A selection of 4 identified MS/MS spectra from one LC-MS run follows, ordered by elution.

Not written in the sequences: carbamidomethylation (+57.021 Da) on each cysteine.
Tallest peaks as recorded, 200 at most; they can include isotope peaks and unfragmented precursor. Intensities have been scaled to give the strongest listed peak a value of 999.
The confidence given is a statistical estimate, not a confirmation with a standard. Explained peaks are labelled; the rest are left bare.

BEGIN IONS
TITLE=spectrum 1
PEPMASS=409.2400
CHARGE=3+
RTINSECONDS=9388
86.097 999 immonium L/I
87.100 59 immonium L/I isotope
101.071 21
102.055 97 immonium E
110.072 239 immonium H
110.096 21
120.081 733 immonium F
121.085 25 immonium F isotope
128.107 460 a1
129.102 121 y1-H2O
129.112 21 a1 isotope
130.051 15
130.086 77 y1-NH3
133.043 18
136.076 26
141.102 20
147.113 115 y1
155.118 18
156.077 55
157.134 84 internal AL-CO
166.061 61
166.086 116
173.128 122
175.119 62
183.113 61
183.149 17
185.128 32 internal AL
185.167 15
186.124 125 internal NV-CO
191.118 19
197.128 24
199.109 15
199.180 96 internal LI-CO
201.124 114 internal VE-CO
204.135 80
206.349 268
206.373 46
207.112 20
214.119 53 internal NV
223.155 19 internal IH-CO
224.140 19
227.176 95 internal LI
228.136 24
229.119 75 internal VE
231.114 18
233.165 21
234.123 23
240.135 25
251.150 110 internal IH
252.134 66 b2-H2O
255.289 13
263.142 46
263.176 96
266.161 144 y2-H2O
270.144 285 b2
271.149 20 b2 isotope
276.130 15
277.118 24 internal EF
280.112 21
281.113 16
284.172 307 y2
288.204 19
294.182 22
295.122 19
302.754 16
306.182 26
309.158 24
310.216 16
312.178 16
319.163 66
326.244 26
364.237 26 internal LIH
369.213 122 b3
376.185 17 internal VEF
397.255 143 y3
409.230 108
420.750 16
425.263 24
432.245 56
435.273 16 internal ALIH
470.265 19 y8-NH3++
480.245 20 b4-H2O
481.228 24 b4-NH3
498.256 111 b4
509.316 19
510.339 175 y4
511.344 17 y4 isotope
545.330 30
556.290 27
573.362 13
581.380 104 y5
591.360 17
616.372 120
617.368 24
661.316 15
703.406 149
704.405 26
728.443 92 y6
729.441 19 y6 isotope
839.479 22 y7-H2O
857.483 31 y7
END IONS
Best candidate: (ac)-LNVEFALIHK (high)
Error: +9.4 ppm

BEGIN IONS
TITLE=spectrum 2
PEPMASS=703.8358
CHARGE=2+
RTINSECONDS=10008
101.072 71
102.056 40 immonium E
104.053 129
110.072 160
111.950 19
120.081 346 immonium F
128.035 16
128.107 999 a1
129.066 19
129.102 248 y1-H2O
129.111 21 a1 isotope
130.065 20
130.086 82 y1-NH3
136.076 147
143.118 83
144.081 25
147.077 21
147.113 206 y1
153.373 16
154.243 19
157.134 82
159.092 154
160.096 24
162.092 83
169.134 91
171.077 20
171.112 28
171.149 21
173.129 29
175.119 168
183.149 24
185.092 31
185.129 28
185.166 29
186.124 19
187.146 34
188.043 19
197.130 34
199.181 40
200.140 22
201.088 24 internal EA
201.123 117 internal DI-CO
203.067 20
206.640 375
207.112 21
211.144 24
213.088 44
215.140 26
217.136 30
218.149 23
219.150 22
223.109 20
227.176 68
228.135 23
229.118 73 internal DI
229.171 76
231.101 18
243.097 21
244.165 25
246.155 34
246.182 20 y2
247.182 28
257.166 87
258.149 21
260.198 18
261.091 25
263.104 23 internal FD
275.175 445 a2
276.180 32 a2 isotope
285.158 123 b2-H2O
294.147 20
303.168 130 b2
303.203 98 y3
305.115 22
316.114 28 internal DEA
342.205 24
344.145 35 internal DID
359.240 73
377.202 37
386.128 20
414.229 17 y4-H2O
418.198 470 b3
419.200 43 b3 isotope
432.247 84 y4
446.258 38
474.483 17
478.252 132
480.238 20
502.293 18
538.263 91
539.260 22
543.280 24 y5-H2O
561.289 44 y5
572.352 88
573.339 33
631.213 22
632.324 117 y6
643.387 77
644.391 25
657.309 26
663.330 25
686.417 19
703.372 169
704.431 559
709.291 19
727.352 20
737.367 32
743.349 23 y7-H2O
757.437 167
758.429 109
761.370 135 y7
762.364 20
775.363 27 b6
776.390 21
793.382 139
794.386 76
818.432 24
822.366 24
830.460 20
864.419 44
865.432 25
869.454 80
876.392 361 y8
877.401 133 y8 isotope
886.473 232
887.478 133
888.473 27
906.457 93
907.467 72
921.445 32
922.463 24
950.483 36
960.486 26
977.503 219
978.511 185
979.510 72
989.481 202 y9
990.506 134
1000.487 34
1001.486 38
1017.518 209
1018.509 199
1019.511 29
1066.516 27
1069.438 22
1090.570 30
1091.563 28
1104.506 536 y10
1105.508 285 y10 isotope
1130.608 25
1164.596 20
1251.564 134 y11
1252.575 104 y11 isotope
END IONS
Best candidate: (ac)-IFDIDEAEEGVK (very high)
Error: -3.0 ppm

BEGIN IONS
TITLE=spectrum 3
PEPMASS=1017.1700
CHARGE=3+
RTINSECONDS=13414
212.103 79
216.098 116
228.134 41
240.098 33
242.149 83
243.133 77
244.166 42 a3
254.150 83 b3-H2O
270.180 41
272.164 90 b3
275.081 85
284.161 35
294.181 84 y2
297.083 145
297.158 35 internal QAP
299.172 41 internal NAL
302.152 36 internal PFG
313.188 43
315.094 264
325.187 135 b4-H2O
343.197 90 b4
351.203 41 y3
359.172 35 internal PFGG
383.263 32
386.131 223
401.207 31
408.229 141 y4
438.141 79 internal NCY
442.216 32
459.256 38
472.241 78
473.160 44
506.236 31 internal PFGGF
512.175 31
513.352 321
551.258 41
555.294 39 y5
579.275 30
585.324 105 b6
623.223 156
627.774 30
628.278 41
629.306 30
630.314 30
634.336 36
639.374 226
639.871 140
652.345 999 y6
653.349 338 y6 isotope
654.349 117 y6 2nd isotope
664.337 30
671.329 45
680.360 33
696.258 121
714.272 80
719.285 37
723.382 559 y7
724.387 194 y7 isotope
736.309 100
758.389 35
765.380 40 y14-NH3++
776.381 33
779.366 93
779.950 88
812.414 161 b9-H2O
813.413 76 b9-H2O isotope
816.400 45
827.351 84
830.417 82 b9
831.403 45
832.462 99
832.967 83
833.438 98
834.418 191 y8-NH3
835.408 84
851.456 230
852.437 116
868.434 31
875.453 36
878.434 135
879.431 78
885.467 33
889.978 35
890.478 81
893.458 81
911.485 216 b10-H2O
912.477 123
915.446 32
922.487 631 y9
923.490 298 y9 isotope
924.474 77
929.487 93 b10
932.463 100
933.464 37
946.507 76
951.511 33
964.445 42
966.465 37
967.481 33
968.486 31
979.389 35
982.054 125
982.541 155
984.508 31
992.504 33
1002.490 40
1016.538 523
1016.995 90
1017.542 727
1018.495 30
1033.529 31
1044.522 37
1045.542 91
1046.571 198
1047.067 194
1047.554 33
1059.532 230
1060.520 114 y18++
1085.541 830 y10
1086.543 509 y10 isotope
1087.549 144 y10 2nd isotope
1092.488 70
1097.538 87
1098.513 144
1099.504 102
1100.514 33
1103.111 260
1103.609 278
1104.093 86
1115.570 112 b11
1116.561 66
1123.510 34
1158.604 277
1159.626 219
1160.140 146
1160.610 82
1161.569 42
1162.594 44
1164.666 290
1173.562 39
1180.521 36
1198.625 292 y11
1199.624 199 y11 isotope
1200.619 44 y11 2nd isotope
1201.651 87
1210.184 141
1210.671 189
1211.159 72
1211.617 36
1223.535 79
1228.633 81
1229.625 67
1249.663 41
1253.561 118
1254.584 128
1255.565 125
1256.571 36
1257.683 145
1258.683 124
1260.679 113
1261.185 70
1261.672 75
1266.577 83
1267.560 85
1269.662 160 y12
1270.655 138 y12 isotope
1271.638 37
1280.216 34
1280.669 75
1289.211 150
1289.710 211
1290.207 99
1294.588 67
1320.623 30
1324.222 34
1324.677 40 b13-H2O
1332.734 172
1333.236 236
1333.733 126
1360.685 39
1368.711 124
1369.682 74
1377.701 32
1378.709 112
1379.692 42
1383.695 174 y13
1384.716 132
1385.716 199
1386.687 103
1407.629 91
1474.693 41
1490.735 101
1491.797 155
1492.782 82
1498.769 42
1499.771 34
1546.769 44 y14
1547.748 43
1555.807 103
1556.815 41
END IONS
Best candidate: LASALESGTVWINCYNALYAQAPFGGFK isolated at M+1 (high)

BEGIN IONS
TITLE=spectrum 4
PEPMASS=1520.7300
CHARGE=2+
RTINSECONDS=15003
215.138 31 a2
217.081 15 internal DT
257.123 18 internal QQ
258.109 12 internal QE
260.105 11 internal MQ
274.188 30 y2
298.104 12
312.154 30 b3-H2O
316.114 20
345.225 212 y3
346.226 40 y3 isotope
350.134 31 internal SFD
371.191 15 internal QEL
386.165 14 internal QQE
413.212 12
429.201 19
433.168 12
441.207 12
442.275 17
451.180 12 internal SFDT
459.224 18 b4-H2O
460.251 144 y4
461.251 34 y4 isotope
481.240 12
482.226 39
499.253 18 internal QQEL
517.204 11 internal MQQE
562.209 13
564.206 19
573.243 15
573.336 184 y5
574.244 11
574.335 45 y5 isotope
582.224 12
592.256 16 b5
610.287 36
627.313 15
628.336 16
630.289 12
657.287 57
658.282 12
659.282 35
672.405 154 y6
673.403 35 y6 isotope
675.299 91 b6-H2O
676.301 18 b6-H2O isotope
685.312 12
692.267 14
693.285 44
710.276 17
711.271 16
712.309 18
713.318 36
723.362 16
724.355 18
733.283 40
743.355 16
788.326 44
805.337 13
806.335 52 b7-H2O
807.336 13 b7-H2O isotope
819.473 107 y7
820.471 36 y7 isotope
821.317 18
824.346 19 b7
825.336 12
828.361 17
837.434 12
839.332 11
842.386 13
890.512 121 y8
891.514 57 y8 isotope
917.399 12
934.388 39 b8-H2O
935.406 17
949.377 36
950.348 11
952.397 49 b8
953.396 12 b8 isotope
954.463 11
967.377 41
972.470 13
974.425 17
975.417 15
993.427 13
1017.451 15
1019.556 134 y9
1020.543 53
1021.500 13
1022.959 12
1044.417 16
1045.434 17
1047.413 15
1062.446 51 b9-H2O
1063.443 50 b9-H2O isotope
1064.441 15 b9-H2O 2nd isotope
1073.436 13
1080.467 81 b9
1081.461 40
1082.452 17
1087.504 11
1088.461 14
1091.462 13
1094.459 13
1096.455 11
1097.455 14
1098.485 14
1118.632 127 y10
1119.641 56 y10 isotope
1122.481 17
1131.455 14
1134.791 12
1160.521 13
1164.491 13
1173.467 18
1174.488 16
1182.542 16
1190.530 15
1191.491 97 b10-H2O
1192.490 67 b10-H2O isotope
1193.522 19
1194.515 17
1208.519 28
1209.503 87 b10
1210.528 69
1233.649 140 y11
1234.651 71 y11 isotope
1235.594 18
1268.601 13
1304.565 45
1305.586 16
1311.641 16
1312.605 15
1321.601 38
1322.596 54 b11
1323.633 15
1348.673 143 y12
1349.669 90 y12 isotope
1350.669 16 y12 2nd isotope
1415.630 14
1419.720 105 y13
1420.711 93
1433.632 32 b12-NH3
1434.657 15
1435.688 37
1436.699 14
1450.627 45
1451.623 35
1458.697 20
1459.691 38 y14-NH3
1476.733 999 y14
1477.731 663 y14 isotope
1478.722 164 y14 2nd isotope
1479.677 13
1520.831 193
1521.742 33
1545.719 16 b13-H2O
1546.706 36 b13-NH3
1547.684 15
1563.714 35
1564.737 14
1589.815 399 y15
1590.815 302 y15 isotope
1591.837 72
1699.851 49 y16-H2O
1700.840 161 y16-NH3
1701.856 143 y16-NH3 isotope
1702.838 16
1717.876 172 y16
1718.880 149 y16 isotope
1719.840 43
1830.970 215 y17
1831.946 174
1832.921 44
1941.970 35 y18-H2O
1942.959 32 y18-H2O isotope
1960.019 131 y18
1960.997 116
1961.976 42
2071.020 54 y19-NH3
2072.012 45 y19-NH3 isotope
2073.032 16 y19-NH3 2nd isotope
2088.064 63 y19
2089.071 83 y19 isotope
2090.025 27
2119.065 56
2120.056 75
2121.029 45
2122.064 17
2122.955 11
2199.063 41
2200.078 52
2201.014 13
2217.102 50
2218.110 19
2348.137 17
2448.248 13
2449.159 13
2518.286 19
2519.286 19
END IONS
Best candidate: EISFDTMQQELQIGADDVEAFVIDAVR isolated at M+1 (high)

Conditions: The sample comes from Homo sapiens. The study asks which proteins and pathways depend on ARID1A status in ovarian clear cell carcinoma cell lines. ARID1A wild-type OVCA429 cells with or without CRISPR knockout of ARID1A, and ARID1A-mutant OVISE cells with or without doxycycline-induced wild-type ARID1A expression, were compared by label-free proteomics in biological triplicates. Sample conditions: strain: OVISE; material: cultured cells; genotype: ARID1A mutant with tet-inducible wild-type ARID1A; treatment: vehicle (DMSO); time: 96 h; medium: RPMI 1640 with 10% fetal calf serum. The proteins were cleaved with trypsin. The data were collected using HCD fragmentation.